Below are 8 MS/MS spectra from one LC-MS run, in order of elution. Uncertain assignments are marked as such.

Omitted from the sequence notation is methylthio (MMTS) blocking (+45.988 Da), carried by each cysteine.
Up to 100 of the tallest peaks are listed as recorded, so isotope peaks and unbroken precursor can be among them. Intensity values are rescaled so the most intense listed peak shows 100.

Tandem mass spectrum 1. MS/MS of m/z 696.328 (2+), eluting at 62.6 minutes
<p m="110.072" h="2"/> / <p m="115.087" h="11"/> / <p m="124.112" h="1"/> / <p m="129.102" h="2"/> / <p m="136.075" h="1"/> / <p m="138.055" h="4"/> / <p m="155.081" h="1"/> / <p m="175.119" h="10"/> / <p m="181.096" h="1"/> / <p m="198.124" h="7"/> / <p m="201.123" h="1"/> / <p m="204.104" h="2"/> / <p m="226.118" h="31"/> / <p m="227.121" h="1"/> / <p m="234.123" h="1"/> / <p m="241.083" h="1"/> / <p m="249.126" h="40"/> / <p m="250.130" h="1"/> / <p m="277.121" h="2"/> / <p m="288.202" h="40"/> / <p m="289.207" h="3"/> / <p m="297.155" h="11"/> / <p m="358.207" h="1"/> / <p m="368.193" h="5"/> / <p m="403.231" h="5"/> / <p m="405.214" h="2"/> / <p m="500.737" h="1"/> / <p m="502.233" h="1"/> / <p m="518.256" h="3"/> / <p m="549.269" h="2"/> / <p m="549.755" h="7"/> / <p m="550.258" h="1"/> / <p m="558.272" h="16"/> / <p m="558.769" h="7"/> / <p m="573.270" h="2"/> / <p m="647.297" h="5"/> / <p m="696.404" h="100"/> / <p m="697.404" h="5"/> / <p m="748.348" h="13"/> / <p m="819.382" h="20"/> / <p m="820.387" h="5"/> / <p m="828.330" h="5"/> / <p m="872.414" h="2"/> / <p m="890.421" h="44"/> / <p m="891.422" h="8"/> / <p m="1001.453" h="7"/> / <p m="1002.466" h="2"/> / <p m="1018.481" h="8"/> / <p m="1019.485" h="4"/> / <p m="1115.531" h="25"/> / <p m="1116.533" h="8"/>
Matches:
1. M(+31.99)LPQAATEDDIR: 85%
2. anything else: 15%
PTMs: dioxidation on M1 | Monoisotopic mass: 1390.6398 Da | Intensity explained: 71% | Protein match: RNA-binding protein 10 (RBM10, P98175)
Identified fragments:
y1: 175.119
int. PQ-CO: 198.124
int. PQ: 226.118
int. PQ isotope: 227.121
a2: 249.126
a2 isotope: 250.130
b2: 277.121
y2: 288.202
y2 isotope: 289.207
int. PQA: 297.155
int. PQAA: 368.193
y3: 403.231
y9-H2O 2+: 500.737
b4: 502.233
y4: 518.256
y10-H2O 2+: 549.269
y10-NH3 2+: 549.755
y10-NH3 2+ isotope: 550.258
y10 2+: 558.272
y10 2+ isotope: 558.769
b5: 573.270
y5: 647.297
y6: 748.348
y7: 819.382
y7 isotope: 820.387
y8-H2O: 872.414
y8: 890.421
y8 isotope: 891.422
y9-NH3: 1001.453
y9: 1018.481
y9 isotope: 1019.485
y10: 1115.531
y10 isotope: 1116.533

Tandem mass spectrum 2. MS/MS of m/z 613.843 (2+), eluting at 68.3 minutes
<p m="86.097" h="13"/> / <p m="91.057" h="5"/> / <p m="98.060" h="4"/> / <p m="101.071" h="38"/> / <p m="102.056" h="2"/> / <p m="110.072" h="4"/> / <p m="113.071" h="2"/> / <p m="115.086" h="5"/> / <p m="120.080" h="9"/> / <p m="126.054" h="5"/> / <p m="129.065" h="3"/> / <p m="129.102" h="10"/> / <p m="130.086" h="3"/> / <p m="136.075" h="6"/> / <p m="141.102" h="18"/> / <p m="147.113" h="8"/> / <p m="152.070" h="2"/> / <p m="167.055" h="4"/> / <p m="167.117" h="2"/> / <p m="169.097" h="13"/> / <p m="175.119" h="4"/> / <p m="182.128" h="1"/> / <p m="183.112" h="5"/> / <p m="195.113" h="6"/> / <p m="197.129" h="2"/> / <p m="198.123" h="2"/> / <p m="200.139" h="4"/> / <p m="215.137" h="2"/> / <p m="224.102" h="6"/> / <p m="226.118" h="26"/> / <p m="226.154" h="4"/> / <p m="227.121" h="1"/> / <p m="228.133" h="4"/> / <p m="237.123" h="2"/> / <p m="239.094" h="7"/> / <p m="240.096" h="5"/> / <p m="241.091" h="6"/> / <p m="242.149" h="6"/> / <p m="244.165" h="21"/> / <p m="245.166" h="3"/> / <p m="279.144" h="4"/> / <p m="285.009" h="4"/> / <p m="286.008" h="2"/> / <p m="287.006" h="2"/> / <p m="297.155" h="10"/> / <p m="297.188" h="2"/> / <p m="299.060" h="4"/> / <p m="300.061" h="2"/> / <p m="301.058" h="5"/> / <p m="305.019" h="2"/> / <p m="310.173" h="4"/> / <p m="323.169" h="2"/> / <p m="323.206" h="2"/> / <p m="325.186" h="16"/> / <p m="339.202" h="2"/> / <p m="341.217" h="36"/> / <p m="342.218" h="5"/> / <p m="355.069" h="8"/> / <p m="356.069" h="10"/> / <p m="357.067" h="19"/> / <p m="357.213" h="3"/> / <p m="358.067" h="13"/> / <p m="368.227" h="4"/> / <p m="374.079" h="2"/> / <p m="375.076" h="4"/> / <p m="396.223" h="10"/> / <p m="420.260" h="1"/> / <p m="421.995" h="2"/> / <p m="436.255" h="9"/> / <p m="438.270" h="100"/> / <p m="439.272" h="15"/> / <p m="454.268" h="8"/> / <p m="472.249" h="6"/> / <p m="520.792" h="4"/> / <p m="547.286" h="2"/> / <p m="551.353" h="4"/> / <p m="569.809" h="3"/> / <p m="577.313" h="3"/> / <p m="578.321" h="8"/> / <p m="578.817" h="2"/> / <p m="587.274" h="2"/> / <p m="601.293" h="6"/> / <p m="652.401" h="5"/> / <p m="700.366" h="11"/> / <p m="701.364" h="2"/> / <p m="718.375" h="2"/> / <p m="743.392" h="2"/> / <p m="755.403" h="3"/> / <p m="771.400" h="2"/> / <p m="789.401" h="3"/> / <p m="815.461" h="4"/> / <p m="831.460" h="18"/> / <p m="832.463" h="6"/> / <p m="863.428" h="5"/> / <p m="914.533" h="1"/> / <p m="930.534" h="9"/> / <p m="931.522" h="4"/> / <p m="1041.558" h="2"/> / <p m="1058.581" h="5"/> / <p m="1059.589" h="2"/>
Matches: unknown

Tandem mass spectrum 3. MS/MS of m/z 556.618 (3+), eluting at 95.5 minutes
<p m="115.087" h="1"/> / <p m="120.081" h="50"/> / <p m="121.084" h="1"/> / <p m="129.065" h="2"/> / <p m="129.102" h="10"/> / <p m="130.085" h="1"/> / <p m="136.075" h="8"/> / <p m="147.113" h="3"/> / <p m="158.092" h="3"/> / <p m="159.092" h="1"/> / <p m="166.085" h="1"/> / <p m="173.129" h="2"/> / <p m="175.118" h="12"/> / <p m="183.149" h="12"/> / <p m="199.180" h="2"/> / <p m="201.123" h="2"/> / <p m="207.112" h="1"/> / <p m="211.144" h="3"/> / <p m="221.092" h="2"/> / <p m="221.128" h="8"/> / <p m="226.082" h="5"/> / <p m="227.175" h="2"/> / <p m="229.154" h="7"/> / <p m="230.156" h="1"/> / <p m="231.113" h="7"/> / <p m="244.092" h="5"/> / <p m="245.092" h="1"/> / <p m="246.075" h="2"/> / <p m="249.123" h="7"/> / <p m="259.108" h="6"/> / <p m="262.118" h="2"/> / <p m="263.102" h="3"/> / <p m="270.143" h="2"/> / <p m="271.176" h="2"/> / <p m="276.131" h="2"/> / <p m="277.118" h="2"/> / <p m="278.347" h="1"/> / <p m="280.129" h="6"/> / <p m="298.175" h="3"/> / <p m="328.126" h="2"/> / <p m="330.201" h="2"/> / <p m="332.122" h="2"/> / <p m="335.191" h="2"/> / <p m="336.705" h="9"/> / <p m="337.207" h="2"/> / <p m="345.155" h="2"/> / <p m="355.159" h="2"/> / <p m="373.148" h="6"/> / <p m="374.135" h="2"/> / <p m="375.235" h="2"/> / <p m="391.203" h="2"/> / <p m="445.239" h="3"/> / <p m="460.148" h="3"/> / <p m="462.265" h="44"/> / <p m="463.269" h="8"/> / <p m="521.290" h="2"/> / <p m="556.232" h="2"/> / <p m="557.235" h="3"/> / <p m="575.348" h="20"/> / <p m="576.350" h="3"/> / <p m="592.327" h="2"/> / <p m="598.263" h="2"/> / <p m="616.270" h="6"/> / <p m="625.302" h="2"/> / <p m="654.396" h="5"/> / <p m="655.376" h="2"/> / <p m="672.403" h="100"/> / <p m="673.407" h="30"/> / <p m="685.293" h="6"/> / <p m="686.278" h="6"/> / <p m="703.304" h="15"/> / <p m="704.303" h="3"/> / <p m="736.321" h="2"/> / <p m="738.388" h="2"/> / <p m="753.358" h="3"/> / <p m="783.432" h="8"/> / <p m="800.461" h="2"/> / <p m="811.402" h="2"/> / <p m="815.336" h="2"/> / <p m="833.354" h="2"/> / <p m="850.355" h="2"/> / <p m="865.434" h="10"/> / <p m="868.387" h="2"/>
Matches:
1. ENFKN(+0.98)SFQPISSLR: 90%
PTMs: deamidation on N5 | Monoisotopic mass: 1666.8315 Da | Intensity explained: 71% | Protein match: RNA-binding protein 10 (RBM10, P98175)
Identified fragments:
Imm-F: 120.081
Imm-F isotope: 121.084
y1-NH3: 158.092
int. IS-CO: 173.129
y1: 175.118
int. PI-CO: 183.149
int. IS: 201.123
int. PI: 211.144
b2-H2O: 226.082
b2: 244.092
int. NF: 262.118
y2-NH3: 271.176
int. FQ: 276.131
int. PIS: 298.175
y6 2+: 336.705
y6 2+ isotope: 337.207
b3-H2O: 373.148
b3-NH3: 374.135
y3: 375.235
y4-NH3: 445.239
y4: 462.265
y4 isotope: 463.269
y5: 575.348
y5 isotope: 576.350
b5-H2O: 616.270
y6-H2O: 654.396
y6-NH3: 655.376
y6: 672.403
y6 isotope: 673.407
b6-H2O: 703.304
b6-H2O isotope: 704.303
y7-NH3: 783.432
y7: 800.461
b7: 868.387

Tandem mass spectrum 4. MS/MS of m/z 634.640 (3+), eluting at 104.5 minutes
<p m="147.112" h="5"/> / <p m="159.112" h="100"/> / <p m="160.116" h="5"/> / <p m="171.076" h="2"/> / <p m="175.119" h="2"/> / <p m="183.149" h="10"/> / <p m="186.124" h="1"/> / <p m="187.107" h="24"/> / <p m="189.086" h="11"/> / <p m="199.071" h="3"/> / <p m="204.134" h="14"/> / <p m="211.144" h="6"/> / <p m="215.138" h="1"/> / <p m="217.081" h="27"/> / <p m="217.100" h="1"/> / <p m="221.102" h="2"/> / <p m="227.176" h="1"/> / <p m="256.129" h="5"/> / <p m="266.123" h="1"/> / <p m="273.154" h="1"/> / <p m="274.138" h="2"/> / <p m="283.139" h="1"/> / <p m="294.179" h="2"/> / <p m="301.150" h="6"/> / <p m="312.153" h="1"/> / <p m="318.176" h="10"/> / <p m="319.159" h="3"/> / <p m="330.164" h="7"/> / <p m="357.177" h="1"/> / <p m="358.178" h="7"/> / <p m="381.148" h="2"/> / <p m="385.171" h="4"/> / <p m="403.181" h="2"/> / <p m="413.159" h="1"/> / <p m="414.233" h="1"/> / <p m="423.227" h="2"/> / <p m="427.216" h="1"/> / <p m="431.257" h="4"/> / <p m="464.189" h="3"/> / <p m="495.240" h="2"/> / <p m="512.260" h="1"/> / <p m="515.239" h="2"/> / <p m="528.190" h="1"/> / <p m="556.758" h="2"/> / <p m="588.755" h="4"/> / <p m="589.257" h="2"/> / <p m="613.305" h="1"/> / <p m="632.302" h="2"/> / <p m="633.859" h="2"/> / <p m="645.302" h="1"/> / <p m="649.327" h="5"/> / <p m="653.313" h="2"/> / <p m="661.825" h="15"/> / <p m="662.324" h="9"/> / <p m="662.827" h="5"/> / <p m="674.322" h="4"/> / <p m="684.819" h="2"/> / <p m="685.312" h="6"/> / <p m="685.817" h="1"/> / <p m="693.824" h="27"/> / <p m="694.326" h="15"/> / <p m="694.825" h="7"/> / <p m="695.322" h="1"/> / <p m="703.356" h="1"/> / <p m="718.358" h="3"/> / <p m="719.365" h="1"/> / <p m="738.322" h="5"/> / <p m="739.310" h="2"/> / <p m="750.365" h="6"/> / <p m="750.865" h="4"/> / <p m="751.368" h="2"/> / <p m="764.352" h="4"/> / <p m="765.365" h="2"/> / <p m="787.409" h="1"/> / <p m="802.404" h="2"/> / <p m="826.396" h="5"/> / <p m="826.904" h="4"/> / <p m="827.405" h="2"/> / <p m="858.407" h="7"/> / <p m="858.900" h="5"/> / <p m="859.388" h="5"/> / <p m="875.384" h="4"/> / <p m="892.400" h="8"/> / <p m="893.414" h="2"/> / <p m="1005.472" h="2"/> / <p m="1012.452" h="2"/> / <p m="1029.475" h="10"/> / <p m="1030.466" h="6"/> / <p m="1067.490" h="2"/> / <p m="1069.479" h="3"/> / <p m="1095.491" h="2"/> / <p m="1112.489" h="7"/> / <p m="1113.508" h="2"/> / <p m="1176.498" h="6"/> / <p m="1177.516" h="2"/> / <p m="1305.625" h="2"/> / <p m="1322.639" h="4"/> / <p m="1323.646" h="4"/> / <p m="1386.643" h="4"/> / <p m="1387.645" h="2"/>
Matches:
1. SVSELPIM(+15.99)HQDW(+31.99)LNGK: 90%
PTMs: oxidation on M8 and dioxidation on W12 | Monoisotopic mass: 1900.8989 Da | Intensity explained: 81%
Identified fragments:
y1: 147.112
a2: 159.112
a2 isotope: 160.116
int. LP-CO: 183.149
y2-H2O: 186.124
b2: 187.107
int. SE-CO: 189.086
int. SE-H2O: 199.071
y2: 204.134
int. LP: 211.144
int. SE: 217.081
b3-H2O: 256.129
int. HQ: 266.123
b3: 274.138
y3-NH3: 301.150
int. SEL-H2O: 312.153
y3: 318.176
int. SEL: 330.164
int. PIM(+15.99): 358.178
int. HQD: 381.148
b4-H2O: 385.171
b4: 403.181
int. M(+15.99)HQ: 413.159
y4-NH3: 414.233
int. SELP: 427.216
y4: 431.257
int. PIM(+15.99)H: 495.240
y8 2+: 515.239
y9-CH4SO 2+: 556.758
y9 2+: 588.755
y9 2+ isotope: 589.257
p-CH4SO 3+: 613.305
y5-NH3: 632.302
y10 2+: 645.302
y5: 649.327
y11-CH4SO 2+: 661.825
y11-CH4SO 2+ isotope: 662.324
y11-CH4SO 2+ 2nd isotope: 662.827
y11-H2O 2+: 684.819
y11-NH3 2+: 685.312
y11-NH3 2+ isotope: 685.817
y11 2+: 693.824
y11 2+ isotope: 694.326
y11 2+ 2nd isotope: 694.825
y11 2+ 3rd isotope: 695.322
int. PIM(+15.99)HQD: 738.322
y12 2+: 750.365
y12 2+ isotope: 750.865
y12 2+ 2nd isotope: 751.368
y6: 764.352
y14 2+: 858.407
y7-NH3: 875.384
y8-NH3: 1012.452
y8: 1029.475
y9: 1176.498
y11-CH4SO: 1322.639
y11-CH4SO isotope: 1323.646
y11: 1386.643
y11 isotope: 1387.645

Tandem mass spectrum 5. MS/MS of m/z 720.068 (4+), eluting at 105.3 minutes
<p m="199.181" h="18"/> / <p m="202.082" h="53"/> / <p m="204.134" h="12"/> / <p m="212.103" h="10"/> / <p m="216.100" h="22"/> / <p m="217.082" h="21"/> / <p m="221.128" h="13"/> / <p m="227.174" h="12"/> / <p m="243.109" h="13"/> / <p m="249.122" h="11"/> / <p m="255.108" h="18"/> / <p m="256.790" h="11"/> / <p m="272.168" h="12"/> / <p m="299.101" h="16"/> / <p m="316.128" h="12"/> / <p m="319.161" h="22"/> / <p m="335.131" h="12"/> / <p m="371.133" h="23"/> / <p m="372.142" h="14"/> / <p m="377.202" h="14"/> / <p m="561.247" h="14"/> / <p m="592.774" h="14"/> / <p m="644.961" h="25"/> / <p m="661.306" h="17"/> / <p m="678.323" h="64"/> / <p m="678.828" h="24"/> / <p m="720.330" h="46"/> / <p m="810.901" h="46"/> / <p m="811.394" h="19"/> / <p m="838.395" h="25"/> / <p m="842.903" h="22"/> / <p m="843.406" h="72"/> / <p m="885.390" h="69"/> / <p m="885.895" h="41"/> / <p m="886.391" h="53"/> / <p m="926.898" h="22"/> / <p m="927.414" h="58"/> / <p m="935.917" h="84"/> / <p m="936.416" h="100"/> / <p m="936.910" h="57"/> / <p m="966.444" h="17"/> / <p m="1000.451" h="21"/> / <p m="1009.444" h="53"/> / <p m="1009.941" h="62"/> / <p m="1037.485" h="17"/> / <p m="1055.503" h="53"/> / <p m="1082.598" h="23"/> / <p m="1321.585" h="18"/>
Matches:
1. SNWEAGNTFTCSVLHEGLHN(-17.03)HHTEK: 35%
2. anything else: 65%
Identified fragments:
b2: 202.082
int. AGN: 243.109
y4-NH3 2+: 249.122
int. WE: 316.128
b3-NH3: 371.133
int. HN(-17.03)H: 372.142
y3: 377.202
y10 2+: 592.774
y11 2+: 661.306
y14 2+: 810.901
y7: 885.390
y7 isotope: 886.391
y16-H2O 2+: 926.898
y16-NH3 2+: 927.414
y16 2+: 935.917
y16 2+ isotope: 936.416
y16 2+ 2nd isotope: 936.910
y17-H2O 2+: 1000.451
y17 2+: 1009.444
y17 2+ isotope: 1009.941
y9-H2O: 1037.485
y9: 1055.503
y11: 1321.585

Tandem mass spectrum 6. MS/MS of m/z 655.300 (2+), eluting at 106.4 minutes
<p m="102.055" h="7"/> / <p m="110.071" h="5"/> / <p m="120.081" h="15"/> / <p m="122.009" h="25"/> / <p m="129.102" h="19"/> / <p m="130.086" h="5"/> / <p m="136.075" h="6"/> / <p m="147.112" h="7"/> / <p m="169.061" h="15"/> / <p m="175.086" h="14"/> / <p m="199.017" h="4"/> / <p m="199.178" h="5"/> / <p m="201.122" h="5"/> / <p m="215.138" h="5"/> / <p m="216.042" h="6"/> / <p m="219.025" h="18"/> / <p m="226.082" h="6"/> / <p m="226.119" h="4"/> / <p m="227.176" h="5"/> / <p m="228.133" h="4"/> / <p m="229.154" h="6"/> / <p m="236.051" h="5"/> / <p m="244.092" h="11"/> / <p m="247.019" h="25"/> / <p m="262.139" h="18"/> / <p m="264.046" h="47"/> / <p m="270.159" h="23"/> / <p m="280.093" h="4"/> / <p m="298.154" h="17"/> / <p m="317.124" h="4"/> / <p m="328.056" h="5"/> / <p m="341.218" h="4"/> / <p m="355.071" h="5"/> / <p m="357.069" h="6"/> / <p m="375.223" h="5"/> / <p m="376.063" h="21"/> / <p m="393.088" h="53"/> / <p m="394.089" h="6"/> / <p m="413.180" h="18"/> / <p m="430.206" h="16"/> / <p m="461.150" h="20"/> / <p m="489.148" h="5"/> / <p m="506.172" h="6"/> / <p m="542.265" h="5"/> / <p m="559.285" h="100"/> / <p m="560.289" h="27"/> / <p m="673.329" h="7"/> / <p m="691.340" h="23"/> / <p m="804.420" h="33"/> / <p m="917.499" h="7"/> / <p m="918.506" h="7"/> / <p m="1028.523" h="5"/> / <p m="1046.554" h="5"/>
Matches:
1. CNEIINW(+15.99)LDK: 75%
2. anything else: 25%
Identified fragments:
Imm-E: 102.055
a1: 122.009
y1-H2O: 129.102
y1-NH3: 130.086
y1: 147.112
int. II-CO: 199.178
int. NE-H2O: 226.082
int. II: 227.176
int. IN: 228.133
a2: 236.051
int. NE: 244.092
b2-NH3: 247.019
y2: 262.139
b2: 264.046
int. NW(+15.99): 317.124
int. IIN: 341.218
y3: 375.223
b3-NH3: 376.063
b3: 393.088
b3 isotope: 394.089
int. INW(+15.99): 430.206
b4-NH3: 489.148
b4: 506.172
y4-H2O: 559.285
y4-H2O isotope: 560.289
y5-H2O: 673.329
y5: 691.340
y6: 804.420
y7: 917.499
y7 isotope: 918.506
y8: 1046.554

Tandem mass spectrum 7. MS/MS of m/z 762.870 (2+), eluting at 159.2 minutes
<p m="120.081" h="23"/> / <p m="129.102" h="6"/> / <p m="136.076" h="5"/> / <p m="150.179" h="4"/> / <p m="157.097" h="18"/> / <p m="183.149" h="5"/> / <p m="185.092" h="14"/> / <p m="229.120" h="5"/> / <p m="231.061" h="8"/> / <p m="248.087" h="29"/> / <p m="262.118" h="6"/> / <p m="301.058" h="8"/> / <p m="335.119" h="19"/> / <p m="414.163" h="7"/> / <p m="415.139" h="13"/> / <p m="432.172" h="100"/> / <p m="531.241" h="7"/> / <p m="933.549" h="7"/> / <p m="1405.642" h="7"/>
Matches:
1. GVLSAFNFGTVPSN(+0.98)N: 70%
2. GVLSAFNFGTVPSNN(+0.98): 20%
These differ only in where the modification sits.
Protein match: Importin-8 (IPO8, O15397)
Identified fragments (best match):
Imm-F: 120.081
a2: 129.102
b2: 157.097
int. PS: 185.092
y2-NH3: 231.061
y2: 248.087
int. FN: 262.118
y3: 335.119
y4-H2O: 414.163
y4: 432.172
y5: 531.241

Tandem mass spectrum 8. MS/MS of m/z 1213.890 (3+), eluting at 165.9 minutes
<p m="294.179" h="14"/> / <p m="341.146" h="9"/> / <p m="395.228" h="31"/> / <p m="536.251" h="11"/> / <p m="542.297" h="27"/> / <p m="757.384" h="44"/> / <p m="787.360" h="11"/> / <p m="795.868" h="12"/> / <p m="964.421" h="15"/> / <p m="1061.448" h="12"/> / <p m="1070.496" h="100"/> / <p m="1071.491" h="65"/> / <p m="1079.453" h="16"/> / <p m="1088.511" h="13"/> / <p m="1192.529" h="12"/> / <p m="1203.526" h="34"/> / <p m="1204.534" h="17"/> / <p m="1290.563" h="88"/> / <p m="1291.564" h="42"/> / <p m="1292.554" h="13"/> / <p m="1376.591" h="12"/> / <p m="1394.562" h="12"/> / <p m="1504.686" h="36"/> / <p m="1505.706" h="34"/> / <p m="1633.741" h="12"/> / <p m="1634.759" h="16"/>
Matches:
1. EALKDEYDDLSDLTAAQQETLSDW(+15.99)ESQFTFK: 40%
2. anything else: 60%
Identified fragments:
y2: 294.179
y3: 395.228
y4: 542.297
y6: 757.384
b14-H2O 2+: 795.868
b8: 964.421
b9-H2O: 1061.448
y8-H2O: 1070.496
y8-H2O isotope: 1071.491
b9: 1079.453
y8: 1088.511
b10: 1192.529
y9: 1203.526
y9 isotope: 1204.534
y10: 1290.563
y10 isotope: 1291.564
b12-H2O: 1376.591
y12: 1504.686
y13: 1633.741

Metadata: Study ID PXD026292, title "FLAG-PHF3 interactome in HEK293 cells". Sample from Homo sapiens. Experimental condition: strain: HEK293T; material: cells (anti-FLAG immunoprecipitate); time: 48 h after transfection; extract: glycine eluate, trypsin digest. Protease: trypsin. Run on Q Exactive, fragmented with HCD.